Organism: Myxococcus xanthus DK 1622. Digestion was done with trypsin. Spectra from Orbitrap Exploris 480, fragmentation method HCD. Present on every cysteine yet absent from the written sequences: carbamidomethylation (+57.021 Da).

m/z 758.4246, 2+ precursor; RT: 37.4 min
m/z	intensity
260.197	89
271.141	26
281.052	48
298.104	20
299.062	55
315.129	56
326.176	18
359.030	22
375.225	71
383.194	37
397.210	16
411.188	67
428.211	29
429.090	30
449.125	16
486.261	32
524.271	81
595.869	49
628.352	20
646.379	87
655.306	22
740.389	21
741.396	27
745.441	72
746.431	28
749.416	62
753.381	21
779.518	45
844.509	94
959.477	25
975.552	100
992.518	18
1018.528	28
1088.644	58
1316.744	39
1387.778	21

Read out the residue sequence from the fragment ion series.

Given a precursor m/z of 758.4246 and a charge of 2+, the neutral mass equals 1514.835 Da.

We read the y series from the C-terminus, starting from water plus a proton (19.018):
y2 260.197: +241.179 = a gap consistent with K + L/I
y3 375.225: +115.028 = possibly D
y ion 646.379: +271.154 = a stretch that the mass alone does not identify
y ion 745.441: +99.062 = V
y ion 844.509: +99.068 = V
y ion 975.552: +131.043 = M
y ion 1088.644: +113.092 = L/I
y ion 1316.744: +228.100 = a gap consistent with D + L/I, or E + V, or M + P, or N + N
y ion 1387.778: +71.034 = A
Interval from the last y ion to the full peptide (MH+): 128.06 = Q

The b series is read from the N-terminus and starts from a proton (1.007):
b ion 315.129: +314.122 = a gap consistent with Q + W
b ion 428.211: +113.082 = L/I

From b 315.129, y 1316.744 and the neutral mass: 115.02 = D

Reading, N- to C-terminus: QADLLMVV[271.154][115.028][241.179] (unresolved stretches are given as masses). Read L as L or I.

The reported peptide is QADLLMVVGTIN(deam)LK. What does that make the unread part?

Gap 271.154 -> GTI (271.153)
Gap 115.028 -> N(deam) (115.027)
Gap 241.179 -> LK (241.179)
The peptide's calculated mass is 1514.838 Da.

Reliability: 99%
Peak labels: 260.197 = y2, 375.225 = y3, 646.379 = y6, 745.441 = y7, 844.509 = y8, 975.552 = y9, 1088.644 = y10, 1316.744 = y12, 1387.778 = y13, 315.129 = b3, 428.211 = b4, 298.104 = b3-NH3, 411.188 = b4-NH3, 524.271 = b5-NH3, 655.306 = b6-NH3, 749.416 = parent-H2O(2+)